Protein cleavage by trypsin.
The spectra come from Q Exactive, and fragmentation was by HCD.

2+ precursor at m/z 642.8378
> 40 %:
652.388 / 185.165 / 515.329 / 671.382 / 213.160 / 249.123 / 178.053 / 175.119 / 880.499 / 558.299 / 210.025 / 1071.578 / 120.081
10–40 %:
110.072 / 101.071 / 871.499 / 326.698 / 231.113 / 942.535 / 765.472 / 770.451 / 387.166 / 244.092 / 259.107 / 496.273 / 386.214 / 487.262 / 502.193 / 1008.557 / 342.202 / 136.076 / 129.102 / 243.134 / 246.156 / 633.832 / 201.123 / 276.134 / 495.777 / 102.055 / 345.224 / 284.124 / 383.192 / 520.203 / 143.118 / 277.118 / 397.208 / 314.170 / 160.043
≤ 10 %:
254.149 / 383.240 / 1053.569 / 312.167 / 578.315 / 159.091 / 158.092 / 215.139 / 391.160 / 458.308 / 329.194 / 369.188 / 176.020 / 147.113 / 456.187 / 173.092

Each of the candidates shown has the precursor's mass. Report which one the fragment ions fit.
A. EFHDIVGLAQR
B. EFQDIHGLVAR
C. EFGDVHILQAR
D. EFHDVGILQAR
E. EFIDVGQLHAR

B, i.e. EFQDIHGLVAR.

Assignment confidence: confident, 99%
Peak labels: 175.119 (y1) | 246.156 (y2) | 345.224 (y3) | 458.308 (y4) | 515.329 (y5) | 652.388 (y6) | 326.698 (y6 2+) | 765.472 (y7) | 383.240 (y7 2+) | 880.499 (y8) | 1008.557 (y9) | 578.315 (y10 2+) | 277.118 (b2) | 520.203 (b4) | 158.092 (y1-NH3) | 495.777 (y9-H2O 2+) | 496.273 (y9-NH3 2+) | 259.107 (b2-H2O) | 387.166 (b3-H2O) | 502.193 (b4-H2O) | 102.055 (a1) | 249.123 (a2) | 633.832 (precursor-H2O 2+) | 244.092 (int QD) | 276.134 (int FQ) | 391.160 (int FQD) | 101.071 (imm(Q)) | 110.072 (imm(H)) | 120.081 (imm(F))
Probably mixed in: VLEATVIATGPGR (2+), giving 213.160 (b2) | 329.194 (y3) | 342.202 (b3) | 386.214 (y4) | 487.262 (y5) | 558.299 (y6) | 671.382 (y7) | 770.451 (y8) | 871.499 (y9) | 942.535 (y10) | 1071.578 (y11)